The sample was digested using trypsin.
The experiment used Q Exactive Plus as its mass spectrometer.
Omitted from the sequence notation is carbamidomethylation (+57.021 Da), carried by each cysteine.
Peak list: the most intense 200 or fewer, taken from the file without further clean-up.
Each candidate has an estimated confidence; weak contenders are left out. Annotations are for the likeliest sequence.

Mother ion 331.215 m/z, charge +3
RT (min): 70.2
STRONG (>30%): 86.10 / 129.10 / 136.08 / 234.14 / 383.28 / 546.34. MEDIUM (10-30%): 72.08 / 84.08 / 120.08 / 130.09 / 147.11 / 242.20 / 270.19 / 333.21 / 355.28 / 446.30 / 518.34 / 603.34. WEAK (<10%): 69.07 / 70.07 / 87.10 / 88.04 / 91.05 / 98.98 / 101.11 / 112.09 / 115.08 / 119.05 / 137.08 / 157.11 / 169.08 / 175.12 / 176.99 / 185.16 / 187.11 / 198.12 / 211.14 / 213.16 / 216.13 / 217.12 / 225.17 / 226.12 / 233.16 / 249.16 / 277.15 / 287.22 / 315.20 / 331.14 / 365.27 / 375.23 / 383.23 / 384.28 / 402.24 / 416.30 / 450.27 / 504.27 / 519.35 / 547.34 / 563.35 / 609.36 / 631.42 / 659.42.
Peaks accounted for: 72.08 imm. V, 84.08 imm. K-17, 86.10 imm. L/I, 87.10 imm. L/I isotope, 101.11 imm. K, 112.09 imm. R-17, 129.10 y1-18, 130.09 y1-17, 136.08 imm. Y, 137.08 imm. Y isotope, 147.11 y1, 185.16 int LV-28, 187.11 int VS, 213.16 int LV, 216.13 y2-18, 217.12 y2-17, 234.14 y2, 242.20 a2, 249.16 int IY-28, 270.19 b2, 277.15 int IY, 315.20 y3-18, 333.21 y3, 355.28 a3, 365.27 b3-18, 383.28 b3, 384.28 b3 isotope, 446.30 y4, 518.34 a4, 519.35 a4 isotope, 546.34 b4, 547.34 b4 isotope, 609.36 y5, 631.42 a5, 659.42 b5
Best match: RLIYLVSK
Conf.: 0.99
Other contenders: none
Modified residues: none; Elemental formula: C47H82N12O11; Cleavages seen: 6 of 7